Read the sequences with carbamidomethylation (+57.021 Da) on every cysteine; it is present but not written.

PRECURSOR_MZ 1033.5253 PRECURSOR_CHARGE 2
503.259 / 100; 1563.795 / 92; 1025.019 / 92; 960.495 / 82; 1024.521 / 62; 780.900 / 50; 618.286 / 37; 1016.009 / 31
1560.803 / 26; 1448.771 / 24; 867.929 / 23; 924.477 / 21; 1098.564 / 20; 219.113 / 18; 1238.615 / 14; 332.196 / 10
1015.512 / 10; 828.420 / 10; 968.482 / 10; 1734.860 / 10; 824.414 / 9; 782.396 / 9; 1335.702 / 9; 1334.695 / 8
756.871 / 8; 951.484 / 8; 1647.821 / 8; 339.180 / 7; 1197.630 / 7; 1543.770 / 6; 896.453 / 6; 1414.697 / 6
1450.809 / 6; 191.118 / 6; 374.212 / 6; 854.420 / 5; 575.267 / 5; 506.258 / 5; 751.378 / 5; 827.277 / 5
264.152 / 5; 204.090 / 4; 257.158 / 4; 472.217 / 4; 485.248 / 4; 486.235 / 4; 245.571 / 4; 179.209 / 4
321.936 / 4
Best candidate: AFLSSPEHVNRPIN(+0.98)GNGKQ
Certainty: 99%
PTMs: deamidation on N14
Molecular formula: C89H140N28O29
Error: +0.9 ppm
Share of listed intensity explained: 86%
Neutral mass: 2065.036 Da
Matched peaks:
a2	191.118
b2	219.113
b3	332.196
y5-NH3	486.235
y5	503.259
b5	506.258
y6	618.286
y14 2+	780.900
b14 2+	782.396
y15 2+	824.414
y8	828.420
b16 2+	867.929
b17 2+	896.453
y17 2+	924.477
b18-H2O 2+	951.484
b18 2+	960.495
b9	968.482
precursor-H2O 2+	1024.521
precursor-NH3 2+	1025.019
y10	1098.564
y11	1197.630
b11	1238.615
y12	1334.695
b12	1335.702
b13	1448.771
y14-NH3	1543.770
y14	1560.803
b14	1563.795
y15	1647.821
b16	1734.860

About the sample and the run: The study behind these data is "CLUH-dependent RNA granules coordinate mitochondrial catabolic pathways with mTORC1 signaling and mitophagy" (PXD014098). In terms of species, the sample is from Mus musculus. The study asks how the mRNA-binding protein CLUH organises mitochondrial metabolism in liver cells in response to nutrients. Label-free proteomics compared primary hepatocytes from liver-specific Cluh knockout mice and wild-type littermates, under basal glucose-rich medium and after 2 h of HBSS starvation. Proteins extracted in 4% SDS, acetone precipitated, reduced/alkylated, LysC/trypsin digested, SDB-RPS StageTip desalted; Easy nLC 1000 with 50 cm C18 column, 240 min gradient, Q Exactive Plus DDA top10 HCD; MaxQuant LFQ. Experimental condition: material: primary hepatocytes; genotype: liver-specific Cluh knockout. The proteins underwent trypsin digestion. The spectra were recorded with HCD fragmentation.